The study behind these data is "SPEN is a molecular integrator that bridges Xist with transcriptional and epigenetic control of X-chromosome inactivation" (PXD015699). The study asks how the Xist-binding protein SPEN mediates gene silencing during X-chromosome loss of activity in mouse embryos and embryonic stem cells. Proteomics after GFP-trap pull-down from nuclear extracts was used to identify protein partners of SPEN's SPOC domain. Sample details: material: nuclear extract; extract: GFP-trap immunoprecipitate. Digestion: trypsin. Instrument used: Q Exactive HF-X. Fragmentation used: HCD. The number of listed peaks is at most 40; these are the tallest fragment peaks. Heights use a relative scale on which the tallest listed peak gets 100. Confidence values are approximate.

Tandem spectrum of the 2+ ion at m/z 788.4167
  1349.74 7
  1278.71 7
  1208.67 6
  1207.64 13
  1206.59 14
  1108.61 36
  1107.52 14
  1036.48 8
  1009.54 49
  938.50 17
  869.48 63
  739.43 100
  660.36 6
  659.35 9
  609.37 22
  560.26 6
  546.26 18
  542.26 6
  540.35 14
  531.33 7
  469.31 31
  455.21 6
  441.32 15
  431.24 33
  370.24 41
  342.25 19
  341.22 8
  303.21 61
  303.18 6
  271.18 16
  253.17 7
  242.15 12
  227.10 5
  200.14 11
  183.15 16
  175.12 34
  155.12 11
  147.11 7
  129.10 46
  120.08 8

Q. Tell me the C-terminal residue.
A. The residue is arginine (R).

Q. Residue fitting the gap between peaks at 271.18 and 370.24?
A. The residue mass of valine (V) is 99.07, which matches the gap of 99.06.

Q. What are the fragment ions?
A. [(175.12, "y1"), (303.18, "y2"), (431.24, "y3"), (546.26, "y4"), (659.35, "y5"), (869.48, "y7"), (1036.48, "y8"), (1107.52, "y9"), (1206.59, "y10"), (200.14, "b2"), (271.18, "b3"), (370.24, "b4"), (469.31, "b5"), (540.35, "b6"), (938.50, "y8-H3PO4"), (1009.54, "y9-H3PO4"), (1108.61, "y10-H3PO4"), (1278.71, "y12-H3PO4"), (1349.74, "y13-H3PO4"), (253.17, "b3-H2O"), (609.37, "b7-H3PO4"), (342.25, "a4"), (739.43, "precursor-H3PO4(2+)"), (242.15, "int(AAV)"), (341.22, "int(AAVV)")]

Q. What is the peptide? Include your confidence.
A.
* KAAVVAS(+79.97)PLLDQQR (0.99)

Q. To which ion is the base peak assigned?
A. m/z 739.43 represents precursor-H3PO4(2+), namely the whole peptide after loss of phosphoric acid.